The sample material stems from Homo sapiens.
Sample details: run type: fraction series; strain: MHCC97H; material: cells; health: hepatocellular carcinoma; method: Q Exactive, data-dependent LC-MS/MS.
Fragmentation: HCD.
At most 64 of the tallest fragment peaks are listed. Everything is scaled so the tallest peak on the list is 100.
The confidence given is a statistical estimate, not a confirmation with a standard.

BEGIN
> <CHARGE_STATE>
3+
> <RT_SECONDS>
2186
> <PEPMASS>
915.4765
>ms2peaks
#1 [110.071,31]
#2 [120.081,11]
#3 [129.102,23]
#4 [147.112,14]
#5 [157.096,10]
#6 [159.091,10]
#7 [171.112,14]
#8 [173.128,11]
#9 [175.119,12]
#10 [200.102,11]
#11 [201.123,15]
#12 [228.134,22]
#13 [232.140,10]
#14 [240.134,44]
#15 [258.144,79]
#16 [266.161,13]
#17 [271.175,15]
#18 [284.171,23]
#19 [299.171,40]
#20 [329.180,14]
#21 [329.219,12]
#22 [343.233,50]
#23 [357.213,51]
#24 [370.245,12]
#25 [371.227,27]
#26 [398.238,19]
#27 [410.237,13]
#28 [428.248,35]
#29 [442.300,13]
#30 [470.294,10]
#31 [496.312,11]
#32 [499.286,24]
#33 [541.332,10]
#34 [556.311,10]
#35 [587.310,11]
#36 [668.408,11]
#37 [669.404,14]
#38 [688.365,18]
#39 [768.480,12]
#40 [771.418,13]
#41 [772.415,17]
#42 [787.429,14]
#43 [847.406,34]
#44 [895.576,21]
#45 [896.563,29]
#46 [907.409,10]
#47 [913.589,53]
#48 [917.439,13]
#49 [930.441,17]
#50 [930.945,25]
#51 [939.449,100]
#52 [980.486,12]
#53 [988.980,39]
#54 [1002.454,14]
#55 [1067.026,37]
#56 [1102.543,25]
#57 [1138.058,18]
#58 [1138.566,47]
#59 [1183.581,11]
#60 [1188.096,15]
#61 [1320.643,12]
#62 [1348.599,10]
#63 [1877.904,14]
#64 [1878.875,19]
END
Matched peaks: H immonium (110.071), F immonium (120.081), y1-H2O (129.102), y1 (147.112), internal-GV (157.096), internal-GL (171.112), a2 (173.128), internal-AAG (200.102), b2 (201.123), internal-AGV (228.134), b3-H2O (240.134), b3 (258.144), y2-H2O (266.161), y2 (284.171), internal-VAAG (299.171), a4 (343.233), internal-SGLV (357.213), b4 (371.227), a5 (442.300), b5 (470.294), b6 (541.332), y5 (587.310), y6 (688.365), b16-H2O^2 (772.415), y7 (787.429), y14^2 (847.406), y16-H2O^2 (930.441), y16-NH3^2 (930.945), y16^2 (939.449), y17^2 (988.980), y19^2 (1067.026), y20^2 (1102.543), y21^2 (1138.058), y21^2+i (1138.566), y10 (1183.581), y11 (1320.643), y16 (1877.904)
Matches:
  ISGLVAAGVVPSPFEHC(cam)HVVTTTTHK (99%)
Modifications: carbamidomethylation on C17; Chemical formula: C122H194N34O36S; Calculated mass: 2743.4116 Da; Explained intensity: 68%; Protein: Serine hydroxymethyltransferase, cytosolic (SHMT1, P34896); Position in protein: 232-257; Protein's organism: Homo sapiens; Order not shown by the fragments: I1-S2, G8-V9, P11-S12, P13-E15, C17-V19